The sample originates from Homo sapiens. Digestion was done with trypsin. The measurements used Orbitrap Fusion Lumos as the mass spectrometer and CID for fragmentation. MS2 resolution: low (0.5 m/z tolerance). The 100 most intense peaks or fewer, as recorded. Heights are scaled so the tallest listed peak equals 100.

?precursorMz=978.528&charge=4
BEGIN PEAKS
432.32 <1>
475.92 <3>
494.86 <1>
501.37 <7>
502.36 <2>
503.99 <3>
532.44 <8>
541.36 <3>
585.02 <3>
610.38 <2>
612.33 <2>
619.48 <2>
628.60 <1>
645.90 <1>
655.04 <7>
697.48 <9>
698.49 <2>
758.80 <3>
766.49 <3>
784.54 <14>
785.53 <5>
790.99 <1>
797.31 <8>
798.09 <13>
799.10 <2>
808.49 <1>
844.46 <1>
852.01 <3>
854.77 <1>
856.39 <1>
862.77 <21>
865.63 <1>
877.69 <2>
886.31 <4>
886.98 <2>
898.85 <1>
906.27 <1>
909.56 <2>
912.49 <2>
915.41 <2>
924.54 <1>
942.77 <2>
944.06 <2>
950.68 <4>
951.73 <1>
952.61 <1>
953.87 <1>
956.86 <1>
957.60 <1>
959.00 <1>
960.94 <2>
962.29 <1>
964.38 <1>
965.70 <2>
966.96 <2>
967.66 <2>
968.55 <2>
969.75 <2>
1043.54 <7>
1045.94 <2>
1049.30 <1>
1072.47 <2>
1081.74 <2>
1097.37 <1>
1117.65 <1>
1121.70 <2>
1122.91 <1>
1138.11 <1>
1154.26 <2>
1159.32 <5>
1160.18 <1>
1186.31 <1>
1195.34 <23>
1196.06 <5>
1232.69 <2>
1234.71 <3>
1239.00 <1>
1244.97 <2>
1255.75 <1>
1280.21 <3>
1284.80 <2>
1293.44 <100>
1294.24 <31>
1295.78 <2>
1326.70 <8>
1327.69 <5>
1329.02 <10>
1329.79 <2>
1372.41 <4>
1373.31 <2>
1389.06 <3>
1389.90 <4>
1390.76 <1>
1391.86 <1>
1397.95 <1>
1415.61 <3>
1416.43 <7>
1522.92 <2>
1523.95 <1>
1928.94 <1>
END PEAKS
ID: (+229.16)-SALPVSPSISSAPVPVEIENLPQSPGTDQHDRK(+229.16)
Confidence: 90%
Runners-up: none close
Intensity explained: 55%
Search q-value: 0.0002
Protein: Band 4.1-like protein 5 (EPB41L5, Q9HCM4)
Location: 413-445
Protein's organism: Homo sapiens
Fragment annotation: b3 (501.37), b3 isotope (502.36), y2 (532.44), b5 (697.48), b5 isotope (698.49), y4 or b6 (784.54), y12²⁺ (798.09), y21³⁺ (862.77), b8-H2O (950.68), b8-H2O isotope (951.73), b8 (968.55), b21²⁺ (1159.32), y19²⁺ (1195.34), y20²⁺ (1244.97), y21²⁺ (1293.44), b12 (1326.70), b12 isotope (1327.69), y22²⁺ (1329.02), y23²⁺ (1372.41), b14 (1522.92), b14 isotope (1523.95)